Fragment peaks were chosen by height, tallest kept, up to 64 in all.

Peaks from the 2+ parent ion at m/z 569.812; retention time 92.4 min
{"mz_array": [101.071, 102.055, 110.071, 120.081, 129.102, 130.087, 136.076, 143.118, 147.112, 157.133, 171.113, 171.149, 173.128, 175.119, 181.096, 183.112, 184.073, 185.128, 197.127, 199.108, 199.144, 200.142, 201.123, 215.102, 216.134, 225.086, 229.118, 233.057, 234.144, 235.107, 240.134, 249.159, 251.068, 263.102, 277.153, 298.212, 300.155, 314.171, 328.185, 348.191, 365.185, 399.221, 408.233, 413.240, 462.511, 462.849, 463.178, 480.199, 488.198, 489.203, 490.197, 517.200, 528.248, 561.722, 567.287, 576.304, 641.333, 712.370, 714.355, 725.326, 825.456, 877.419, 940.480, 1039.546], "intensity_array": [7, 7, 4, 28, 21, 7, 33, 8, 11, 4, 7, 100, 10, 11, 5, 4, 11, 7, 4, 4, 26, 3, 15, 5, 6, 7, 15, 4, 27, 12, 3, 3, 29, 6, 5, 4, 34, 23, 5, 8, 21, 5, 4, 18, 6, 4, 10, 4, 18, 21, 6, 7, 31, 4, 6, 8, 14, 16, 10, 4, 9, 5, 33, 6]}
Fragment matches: 171.15 is a2; 300.16 is int(DLA); 136.08 is Y immonium; 940.48 is y8; 528.25 is y4; 234.14 is y2; 199.14 is b2; 314.17 is b3; 129.10 is y1-H2O; 365.19 is y3; 413.24 is int(DLAI); 712.37 is y6; 201.12 is int(DL-CO); 229.12 is int(DL); 641.33 is y5; 147.11 is y1; 825.46 is y7; 348.19 is int(AIY); 185.13 is int(LA); 130.09 is y1-NH3; 216.13 is y2-H2O; 1039.55 is y9; 328.19 is int(VDL); 277.15 is int(IY); 215.10 is int(VD); 399.22 is int(VDLA); 157.13 is int(LA-CO); 298.21 is int(LAI); 249.16 is int(IY-CO)
Top candidate: VVDLAIYMSK
How sure: 99%
Mods: none | Calculated monoisotopic mass: 1137.6104 Da | Share of listed intensity explained: 64% | Bond coverage: 9 of 9 | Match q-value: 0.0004 | Source protein: Glyceraldehyde-3-phosphate dehydrogenase (D9Q98_008926, A0A9D4YTN3) | Protein's organism: Chlorella vulgaris | Observed mass: 1137.609 Da

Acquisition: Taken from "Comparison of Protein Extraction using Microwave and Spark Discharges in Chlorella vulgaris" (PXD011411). The sample was taken from Chlorella vulgaris. The digesting enzyme was trypsin. How were the spectra acquired? On Q Exactive, using HCD.